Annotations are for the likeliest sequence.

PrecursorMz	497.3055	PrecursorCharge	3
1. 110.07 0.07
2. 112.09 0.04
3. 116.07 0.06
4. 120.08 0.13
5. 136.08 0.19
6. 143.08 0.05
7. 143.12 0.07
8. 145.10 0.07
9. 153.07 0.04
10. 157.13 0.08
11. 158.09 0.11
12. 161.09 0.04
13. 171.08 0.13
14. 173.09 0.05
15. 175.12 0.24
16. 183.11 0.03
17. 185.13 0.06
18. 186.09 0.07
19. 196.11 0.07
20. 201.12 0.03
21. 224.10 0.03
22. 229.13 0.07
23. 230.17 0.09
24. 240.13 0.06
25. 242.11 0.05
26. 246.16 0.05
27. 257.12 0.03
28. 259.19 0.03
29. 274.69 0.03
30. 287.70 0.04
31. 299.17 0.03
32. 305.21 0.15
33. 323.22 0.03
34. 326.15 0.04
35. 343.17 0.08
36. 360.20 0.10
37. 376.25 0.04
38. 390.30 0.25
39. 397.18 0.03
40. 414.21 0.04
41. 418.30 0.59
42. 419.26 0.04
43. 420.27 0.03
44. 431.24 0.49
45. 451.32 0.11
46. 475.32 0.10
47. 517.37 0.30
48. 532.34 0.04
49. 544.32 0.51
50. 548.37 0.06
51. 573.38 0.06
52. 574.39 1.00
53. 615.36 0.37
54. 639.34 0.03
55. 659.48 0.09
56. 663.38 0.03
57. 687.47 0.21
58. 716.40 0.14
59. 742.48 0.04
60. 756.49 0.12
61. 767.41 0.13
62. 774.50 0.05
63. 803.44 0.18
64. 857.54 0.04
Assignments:
m/z 175.12: y1 +R
m/z 246.16: y2 +A
m/z 360.20: y3 +N
m/z 431.24: y4 +A
m/z 544.32: y5 +L
m/z 615.36: y6 +A
m/z 716.40: y7 +T
m/z 803.44: y8 +S
m/z 418.30: b1 +[TMTpro]-I
m/z 517.37: b2 +V
m/z 574.39: b3 +G
m/z 687.47: b4 +L
m/z 774.50: b5 +S
m/z 158.09: y1-17
m/z 229.13: y2-17
m/z 343.17: y3-17
m/z 414.21: y4-17
m/z 756.49: b5-18
m/z 857.54: b6-18
m/z 390.30: a1
m/z 659.48: a4
m/z 145.10: TA-28 internal
m/z 157.13: AL-28 internal
m/z 173.09: TA internal
m/z 183.11: LS-18 internal
m/z 185.13: AL internal
m/z 186.09: AN internal
m/z 201.12: LS internal
m/z 257.12: ANA internal
m/z 299.17: LAN internal
m/z 112.09: imm R-17
m/z 305.21: tag ion
Top candidate: [TMTpro]-IVGLSTALANAR
How sure: 99%
Mods: a TMTpro tag on the N-terminus
Molecular formula: C59[13C]7H117N17[15N]2O19
Calculated monoisotopic mass: 1488.8949 Da
Intensity explained: 74%
Taxon: Homo sapiens
Precursor neutral mass: 1488.895 Da

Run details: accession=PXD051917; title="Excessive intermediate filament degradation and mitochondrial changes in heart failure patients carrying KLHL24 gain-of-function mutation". Biological source: Homo sapiens. Proteins were digested with trypsin. MS instrument: Orbitrap Exploris 480 | fragmentation: HCD.